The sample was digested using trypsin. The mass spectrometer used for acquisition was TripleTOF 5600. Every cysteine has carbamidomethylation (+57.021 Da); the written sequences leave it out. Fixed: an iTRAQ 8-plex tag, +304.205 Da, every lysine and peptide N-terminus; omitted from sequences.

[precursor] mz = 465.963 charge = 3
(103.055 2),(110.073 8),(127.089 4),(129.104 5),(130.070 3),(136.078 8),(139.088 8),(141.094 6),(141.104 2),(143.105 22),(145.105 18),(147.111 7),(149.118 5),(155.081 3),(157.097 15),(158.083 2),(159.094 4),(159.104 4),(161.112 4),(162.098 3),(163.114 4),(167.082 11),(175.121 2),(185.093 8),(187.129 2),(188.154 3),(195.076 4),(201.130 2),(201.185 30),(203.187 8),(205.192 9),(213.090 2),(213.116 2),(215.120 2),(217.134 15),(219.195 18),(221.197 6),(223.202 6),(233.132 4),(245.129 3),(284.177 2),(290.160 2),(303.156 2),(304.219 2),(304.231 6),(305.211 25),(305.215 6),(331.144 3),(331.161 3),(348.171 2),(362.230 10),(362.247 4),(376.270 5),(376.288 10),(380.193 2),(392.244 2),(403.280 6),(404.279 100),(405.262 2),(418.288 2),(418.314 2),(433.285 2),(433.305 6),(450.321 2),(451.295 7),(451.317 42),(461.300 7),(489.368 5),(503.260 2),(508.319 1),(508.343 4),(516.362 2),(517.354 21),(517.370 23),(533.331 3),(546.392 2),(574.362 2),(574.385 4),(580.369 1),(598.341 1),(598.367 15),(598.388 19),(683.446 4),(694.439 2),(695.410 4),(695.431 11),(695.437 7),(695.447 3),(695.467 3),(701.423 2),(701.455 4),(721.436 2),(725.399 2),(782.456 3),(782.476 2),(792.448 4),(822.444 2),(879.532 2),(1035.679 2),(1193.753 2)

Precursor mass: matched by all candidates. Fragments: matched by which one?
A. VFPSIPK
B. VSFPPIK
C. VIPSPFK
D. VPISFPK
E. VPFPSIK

C, which is VIPSPFK.

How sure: 99%
What each peak is:
- 451.317: y1+
- 598.388: y2+
- 695.437: y3+
- 782.476: y4+
- 879.532: y5+
- 404.279: b1+
- 517.370: b2+
- 701.455: b4+
- 683.446: b4-H2O+
- 376.288: a1+
- 489.368: a2+
- 305.215: cleaved tag